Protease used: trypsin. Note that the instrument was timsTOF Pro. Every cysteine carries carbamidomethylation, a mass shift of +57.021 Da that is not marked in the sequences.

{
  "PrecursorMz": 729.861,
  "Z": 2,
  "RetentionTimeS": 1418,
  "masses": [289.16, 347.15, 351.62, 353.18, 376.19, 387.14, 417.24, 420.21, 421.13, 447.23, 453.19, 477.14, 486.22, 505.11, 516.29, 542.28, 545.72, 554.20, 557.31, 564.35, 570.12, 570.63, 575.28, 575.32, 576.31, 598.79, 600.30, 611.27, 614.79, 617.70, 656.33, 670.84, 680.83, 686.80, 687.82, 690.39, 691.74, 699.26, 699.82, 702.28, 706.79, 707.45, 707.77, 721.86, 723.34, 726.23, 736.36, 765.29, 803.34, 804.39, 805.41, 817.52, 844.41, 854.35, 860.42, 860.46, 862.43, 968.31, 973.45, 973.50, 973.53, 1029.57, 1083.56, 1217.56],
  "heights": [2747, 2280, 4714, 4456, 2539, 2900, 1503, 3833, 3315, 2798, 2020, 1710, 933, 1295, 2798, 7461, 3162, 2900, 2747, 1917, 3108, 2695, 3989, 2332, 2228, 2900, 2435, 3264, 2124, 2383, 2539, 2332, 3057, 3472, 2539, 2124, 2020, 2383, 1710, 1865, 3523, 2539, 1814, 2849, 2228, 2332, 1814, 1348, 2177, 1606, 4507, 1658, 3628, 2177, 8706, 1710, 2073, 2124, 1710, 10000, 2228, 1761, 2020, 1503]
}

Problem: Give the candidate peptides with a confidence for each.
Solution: VEEQIGDIAQSNR, confident

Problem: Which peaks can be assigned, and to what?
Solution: y9 973.50; y8 860.42; y10-H2O^2+ 542.28; y5 575.28; y2 289.16; y3 376.19; b6 656.33; y10-H2O 1083.56; b4 486.22

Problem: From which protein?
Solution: Parvulin-like PPIase (CCNA_01759, A0A0H3C8Y4), residues 130 to 142.